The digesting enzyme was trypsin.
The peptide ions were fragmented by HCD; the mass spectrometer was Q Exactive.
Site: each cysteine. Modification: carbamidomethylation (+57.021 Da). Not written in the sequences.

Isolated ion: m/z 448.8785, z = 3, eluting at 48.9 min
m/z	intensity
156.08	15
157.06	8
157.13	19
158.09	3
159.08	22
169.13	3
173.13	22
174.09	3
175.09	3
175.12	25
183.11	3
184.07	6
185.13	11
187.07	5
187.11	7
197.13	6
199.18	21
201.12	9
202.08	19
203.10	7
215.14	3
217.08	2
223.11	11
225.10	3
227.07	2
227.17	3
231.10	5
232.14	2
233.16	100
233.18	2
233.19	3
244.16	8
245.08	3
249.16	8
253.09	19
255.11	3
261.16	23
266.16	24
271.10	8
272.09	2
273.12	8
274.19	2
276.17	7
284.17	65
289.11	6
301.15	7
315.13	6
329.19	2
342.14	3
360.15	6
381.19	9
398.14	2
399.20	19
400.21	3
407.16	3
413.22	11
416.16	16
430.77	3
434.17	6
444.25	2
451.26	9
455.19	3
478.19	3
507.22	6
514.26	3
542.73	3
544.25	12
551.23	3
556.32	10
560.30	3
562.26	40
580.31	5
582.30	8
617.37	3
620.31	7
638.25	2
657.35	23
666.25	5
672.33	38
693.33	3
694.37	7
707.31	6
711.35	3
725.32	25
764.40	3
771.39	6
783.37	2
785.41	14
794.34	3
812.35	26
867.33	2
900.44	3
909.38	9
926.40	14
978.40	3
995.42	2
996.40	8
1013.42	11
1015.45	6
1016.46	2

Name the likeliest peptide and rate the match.
FLASNSYYDHK (confident)

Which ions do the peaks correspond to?
int(LA-CO) 157.13 | int(AS) 159.08 | int(SN-CO) 174.09 | int(SN-H2O) 184.07 | int(LA) 185.13 | int(SN) 202.08 | int(DH-CO) 225.10 | a2 233.16 | int(DH) 253.09 | b2 261.16 | y2-H2O 266.16 | int(SNS-H2O) 271.10 | y4-NH3^2 273.12 | y2 284.17 | int(SNS) 289.11 | int(ASNS) 360.15 | y3-H2O 381.19 | y3 399.20 | int(YDH) 416.16 | y7-NH3^2 455.19 | y8^2 507.22 | y9^2 542.73 | y4-H2O 544.25 | y4 562.26 | b6 620.31 | y5-H2O 707.31 | y5 725.32 | b7 783.37 | y6-H2O 794.34 | y6 812.35 | y7-NH3 909.38 | y7 926.40 | y8-H2O 995.42 | y8-NH3 996.40 | y8 1013.42